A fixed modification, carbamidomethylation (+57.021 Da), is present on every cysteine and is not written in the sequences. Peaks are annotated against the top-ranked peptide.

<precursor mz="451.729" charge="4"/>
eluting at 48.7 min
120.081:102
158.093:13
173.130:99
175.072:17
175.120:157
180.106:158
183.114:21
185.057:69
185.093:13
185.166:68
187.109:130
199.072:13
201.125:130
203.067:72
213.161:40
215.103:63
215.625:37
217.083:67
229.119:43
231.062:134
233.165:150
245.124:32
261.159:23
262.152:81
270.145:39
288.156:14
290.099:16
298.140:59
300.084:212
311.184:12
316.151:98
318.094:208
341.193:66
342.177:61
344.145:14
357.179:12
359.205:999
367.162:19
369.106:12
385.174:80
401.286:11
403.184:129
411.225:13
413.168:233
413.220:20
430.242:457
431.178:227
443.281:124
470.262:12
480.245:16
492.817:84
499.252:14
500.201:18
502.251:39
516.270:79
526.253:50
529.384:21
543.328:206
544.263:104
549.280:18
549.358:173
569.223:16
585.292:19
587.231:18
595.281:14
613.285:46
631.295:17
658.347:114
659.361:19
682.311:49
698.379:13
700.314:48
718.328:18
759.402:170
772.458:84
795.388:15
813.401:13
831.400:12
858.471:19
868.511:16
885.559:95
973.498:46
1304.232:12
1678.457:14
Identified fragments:
y1-NH3: 158.093
int SI-CO: 173.130
int SS: 175.072
y1: 175.120
y3(2+): 180.106
int SI-H2O: 183.114
int PS: 185.093
int DV-CO: 187.109
int TD-H2O: 199.072
int SI: 201.125
a2: 203.067
int DV: 215.103
y4(2+): 215.625
int TD: 217.083
int LD: 229.119
b2: 231.062
y2-NH3: 245.124
y2: 262.152
int ISS-H2O: 270.145
int ISS: 288.156
a3: 290.099
int DSI-H2O: 298.140
b3-H2O: 300.084
int DSI: 316.151
b3: 318.094
y3-H2O: 341.193
y3-NH3: 342.177
y3: 359.205
a4: 403.184
b4-H2O: 413.168
y4-NH3: 413.220
y4: 430.242
b4: 431.178
a5: 516.270
b5-H2O: 526.253
y5: 543.328
b5: 544.263
b6-H2O: 613.285
b6: 631.295
b7-H2O: 700.314
b7: 718.328
y7: 759.402
b8-H2O: 813.401
y8: 858.471
y9: 973.498
Putative peptide: DDSIISSLDVTDIAPSR
How sure: very high, 99%
Modifications: none | Molecular formula: C75H126N20O31 | Share of listed intensity explained: 75% | Taxon: Homo sapiens | Measured neutral mass: 1802.887 Da | Residues the ladder does not order: T11-D12

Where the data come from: Sample from Homo sapiens. For digestion, trypsin was used. Fragmentation by HCD.